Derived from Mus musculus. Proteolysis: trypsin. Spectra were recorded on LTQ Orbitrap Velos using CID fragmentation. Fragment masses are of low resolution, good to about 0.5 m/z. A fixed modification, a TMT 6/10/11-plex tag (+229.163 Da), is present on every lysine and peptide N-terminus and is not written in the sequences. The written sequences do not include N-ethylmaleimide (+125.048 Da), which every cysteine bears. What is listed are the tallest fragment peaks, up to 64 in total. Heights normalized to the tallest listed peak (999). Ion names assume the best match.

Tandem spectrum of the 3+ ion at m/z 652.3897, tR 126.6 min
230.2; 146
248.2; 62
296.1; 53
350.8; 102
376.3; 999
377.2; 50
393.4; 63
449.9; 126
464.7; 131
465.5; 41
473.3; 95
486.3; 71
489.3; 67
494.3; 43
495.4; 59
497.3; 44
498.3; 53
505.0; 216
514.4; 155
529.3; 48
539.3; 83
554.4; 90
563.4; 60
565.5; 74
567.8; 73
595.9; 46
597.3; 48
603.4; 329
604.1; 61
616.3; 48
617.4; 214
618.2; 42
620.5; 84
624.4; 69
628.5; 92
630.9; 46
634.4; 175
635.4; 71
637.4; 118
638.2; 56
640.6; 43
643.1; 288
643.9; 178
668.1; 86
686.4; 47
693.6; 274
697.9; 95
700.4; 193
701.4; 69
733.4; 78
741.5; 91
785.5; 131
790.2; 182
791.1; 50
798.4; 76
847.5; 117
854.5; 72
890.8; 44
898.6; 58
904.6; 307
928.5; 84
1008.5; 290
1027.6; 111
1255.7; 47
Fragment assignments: 376.3 -> y1 +K; 489.3 -> y2 +L; 603.4 -> y3 +N; 700.4 -> y4 +P; 350.8 -> y4^2; 928.5 -> y5 +C; 464.7 -> y5^2; 529.3 -> y6^2 +E; 686.4 -> b4; 785.5 -> b5 +V; 898.6 -> b6 +L; 449.9 -> b6^2; 1027.6 -> b7 +E; 514.4 -> b7^2; 1255.7 -> b8 +C; 628.5 -> b8^2; 790.2 -> b11^2 +PNL; 668.1 -> b9-18^2; 377.2 -> y1 M+1; 701.4 -> y4 M+1
Interpretation: VPFLVLECPNLK (very strong, 99%)
Modified residues: only the fixed ones
Mass error: +5.4 ppm
Explained intensity: 41%
Bond coverage: 8 of 11
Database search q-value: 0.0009
Protein: Oligosaccharyltransferase complex subunit OSTC (Ostc, Q78XF5)
Residues: 7-18
Stretches of unproven order: V1-L4